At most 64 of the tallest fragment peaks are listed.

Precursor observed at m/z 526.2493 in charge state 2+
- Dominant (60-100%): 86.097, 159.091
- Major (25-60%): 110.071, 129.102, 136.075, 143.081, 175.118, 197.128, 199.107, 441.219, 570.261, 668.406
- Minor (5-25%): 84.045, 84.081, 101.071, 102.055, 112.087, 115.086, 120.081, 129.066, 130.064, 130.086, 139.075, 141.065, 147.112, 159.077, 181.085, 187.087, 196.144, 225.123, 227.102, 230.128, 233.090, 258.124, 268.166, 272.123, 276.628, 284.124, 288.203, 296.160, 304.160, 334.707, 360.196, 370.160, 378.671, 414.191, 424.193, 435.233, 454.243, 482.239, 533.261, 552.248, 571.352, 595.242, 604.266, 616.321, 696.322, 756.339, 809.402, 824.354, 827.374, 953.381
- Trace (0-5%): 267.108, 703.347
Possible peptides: {"[Gln->pyro-Glu]-QLAWEHER": "firm, 99%"}
Formula: C47H66N14O14
Theoretical neutral mass: 1050.4883 Da
Share of listed intensity explained: 56%
Bond coverage: 6 of 7
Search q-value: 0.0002
Protein: DUF4261 domain-containing protein (NITMOv2_4327, A0A0K2GIA8)
Location: 82-89
Species: Nitrospira moscoviensis
Neutral mass: 1050.484 Da
Order not shown by the fragments: Q1-L2
Labelled peaks: a(1) at 84.045, imm(L/I) at 86.097, imm(Q) at 101.071, imm(E) at 102.055, imm(H) at 110.071, imm(R-17) at 112.087, imm(W) at 159.091, y(1) at 175.118, a(2) at 197.128, b(2) at 225.123, int. AW-28 at 230.128, int. AW at 258.124, int. EH at 267.108, a(3) at 268.166, y(4)-18^2 at 276.628, b(3) at 296.160, y(2) at 304.160, y(5)-17^2 at 370.160, y(5)^2 at 378.671, y(6)^2 at 414.191, y(3)-17 at 424.193, y(3) at 441.219, a(4) at 454.243, b(4) at 482.239, y(4)-18 at 552.248, y(4) at 570.261, y(5) at 756.339, y(6) at 827.374

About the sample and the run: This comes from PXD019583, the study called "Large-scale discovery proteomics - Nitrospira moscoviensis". Sample from Nitrospira moscoviensis. Conditions of this sample: run type: fraction series; strain: M-1; genome: NZ_CP011801.1; material: cells; medium: NOB mineral salts medium with nitrite; setting: membrane bioreactor, steady state; extract: soluble protein fraction, high pH reversed-phase fractionated; fraction: high pH fraction 3. Protease for the digest: trypsin. The experiment used Q Exactive as its mass spectrometer.